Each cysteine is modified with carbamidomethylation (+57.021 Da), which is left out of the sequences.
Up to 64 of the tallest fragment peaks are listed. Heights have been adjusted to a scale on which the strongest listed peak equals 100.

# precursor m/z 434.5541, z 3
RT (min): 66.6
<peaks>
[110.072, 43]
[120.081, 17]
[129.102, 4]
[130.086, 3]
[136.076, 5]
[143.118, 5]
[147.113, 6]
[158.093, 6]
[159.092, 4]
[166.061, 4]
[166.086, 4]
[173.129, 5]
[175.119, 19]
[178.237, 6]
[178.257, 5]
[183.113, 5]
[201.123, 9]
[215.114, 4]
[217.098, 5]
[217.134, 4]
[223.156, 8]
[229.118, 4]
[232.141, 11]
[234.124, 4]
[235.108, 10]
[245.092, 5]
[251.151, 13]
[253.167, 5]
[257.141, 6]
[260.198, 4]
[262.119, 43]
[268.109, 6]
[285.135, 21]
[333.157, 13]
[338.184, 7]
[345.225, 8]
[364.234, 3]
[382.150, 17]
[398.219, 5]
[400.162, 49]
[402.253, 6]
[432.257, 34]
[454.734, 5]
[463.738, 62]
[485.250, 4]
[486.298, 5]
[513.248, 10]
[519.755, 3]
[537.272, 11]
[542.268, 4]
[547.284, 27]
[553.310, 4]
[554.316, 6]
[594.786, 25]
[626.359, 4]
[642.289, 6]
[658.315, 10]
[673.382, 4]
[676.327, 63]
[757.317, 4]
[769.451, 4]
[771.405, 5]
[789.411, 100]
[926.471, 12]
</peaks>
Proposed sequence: IDFHLEDSLGR
Match probability: 99%
Next best: none
Modified residues: none
Intensity explained: 72%
Backbone bonds with an ion: 10 of 10
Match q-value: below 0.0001
Measured neutral mass: 1300.640 Da
Order taken from the database: none
Fragment ions: immonium H = 110.072 | immonium F = 120.081 | y1-NH3 = 158.093 | y1 = 175.119 | a2 = 201.123 | y2-NH3 = 215.114 | int HL-CO = 223.156 | b2 = 229.118 | y2 = 232.141 | int HL = 251.151 | int FH-CO = 257.141 | int FH = 285.135 | y3 = 345.225 | int FHL = 398.219 | int DFH = 400.162 | y4 = 432.257 | y8-H2O++ = 454.734 | y8++ = 463.738 | a4 = 485.250 | b4 = 513.248 | y9++ = 537.272 | y5 = 547.284 | y10++ = 594.786 | y6-H2O = 658.315 | y6 = 676.327 | y7-H2O = 771.405 | y7 = 789.411 | y8 = 926.471

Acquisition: The sample is from Moorella thermoacetica ATCC 39073. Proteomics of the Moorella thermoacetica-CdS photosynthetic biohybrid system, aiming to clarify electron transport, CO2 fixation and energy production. Recorded for this sample: strain: ATCC 39073. enzyme=trypsin. Note that the data were acquired on Orbitrap Fusion Lumos with HCD fragmentation.